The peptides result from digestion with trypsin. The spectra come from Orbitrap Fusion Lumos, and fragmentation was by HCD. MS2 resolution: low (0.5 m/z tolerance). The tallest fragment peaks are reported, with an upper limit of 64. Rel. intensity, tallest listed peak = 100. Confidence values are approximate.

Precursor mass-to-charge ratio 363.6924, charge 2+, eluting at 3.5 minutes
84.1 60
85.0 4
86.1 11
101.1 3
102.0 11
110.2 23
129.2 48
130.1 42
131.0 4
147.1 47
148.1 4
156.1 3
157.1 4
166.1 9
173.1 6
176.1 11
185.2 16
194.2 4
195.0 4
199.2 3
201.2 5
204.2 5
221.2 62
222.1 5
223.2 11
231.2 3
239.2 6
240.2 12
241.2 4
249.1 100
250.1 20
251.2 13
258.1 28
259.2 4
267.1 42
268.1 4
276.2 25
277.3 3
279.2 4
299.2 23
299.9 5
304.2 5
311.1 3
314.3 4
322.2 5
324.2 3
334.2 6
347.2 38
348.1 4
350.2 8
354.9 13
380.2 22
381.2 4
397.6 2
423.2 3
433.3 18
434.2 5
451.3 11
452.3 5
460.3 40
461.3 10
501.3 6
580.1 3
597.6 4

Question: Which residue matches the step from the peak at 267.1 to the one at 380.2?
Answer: The peaks are 113.1 apart, matching leucine or isoleucine (L/I) with residue mass 113.1.

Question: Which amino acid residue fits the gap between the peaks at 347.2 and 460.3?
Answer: The residue mass of leucine or isoleucine (L/I) is 113.1, which matches the gap of 113.1.

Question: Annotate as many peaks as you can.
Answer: y(3) at 276.2, y(4) at 347.2, y(5) at 460.3, y(6)++ at 299.2, b(2) at 267.1, b(3) at 380.2, b(4) at 451.3, y(3)-H2O at 258.1, b(2)-H2O at 249.1, b(4)-H2O at 433.3, a(1) at 102.0, a(2) at 239.2, a(4) at 423.2, precursor-H2O++ at 354.9, immonium L/I at 86.1, immonium H at 110.2, b(3) 13C at 381.2, b(4)-H2O 13C at 434.2, b(4) 13C at 452.3, y(5) 13C at 461.3

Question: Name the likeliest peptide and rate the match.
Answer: EHIAASV (0.85)

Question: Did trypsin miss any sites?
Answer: No site was missed.